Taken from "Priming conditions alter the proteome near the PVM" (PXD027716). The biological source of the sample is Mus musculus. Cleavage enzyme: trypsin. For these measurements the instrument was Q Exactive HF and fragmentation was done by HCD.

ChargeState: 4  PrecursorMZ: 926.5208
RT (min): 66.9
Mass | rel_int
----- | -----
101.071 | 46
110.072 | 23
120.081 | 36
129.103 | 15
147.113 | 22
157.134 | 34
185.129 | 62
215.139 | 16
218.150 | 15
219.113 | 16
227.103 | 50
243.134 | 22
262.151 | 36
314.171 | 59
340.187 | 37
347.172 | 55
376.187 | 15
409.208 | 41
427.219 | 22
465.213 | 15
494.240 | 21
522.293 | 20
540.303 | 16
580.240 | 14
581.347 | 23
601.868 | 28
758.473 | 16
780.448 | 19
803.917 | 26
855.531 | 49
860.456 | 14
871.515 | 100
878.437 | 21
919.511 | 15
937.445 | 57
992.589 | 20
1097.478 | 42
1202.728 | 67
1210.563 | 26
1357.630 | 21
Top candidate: IAELEM(+15.99)GLLHLQQNIEIPEISLPIHPIITNVAK, high, 90%
Calculated monoisotopic mass: 3702.0430 Da
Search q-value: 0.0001
Protein match: Cytoplasmic dynein 1 heavy chain 1 (Dync1h1, Q9JHU4)
Protein's organism: Mus musculus
Observed mass: 3702.054 Da
Residues whose order the peaks leave open: I1-A2, L4-Q12, Q13-N14, E16-I17, P18-L22, P23-I24, I27-V31
Annotated peaks: 101.071 imm(Q), 110.072 imm(H), 129.103 y1-18, 147.113 y1, 157.134 a2, 185.129 b2, 215.139 IT internal, 218.150 y2, 227.103 PE internal, 243.134 EL internal, 314.171 b3, 340.187 EIP internal, 427.219 PEIS internal, 540.303 PEISL internal, 581.347 y16^3, 601.868 y11^2, 758.473 y7, 780.448 y21^3, 803.917 b14^2, 855.531 y8, 860.456 b15^2, 871.515 y16^2, 992.589 y9, 1202.728 y11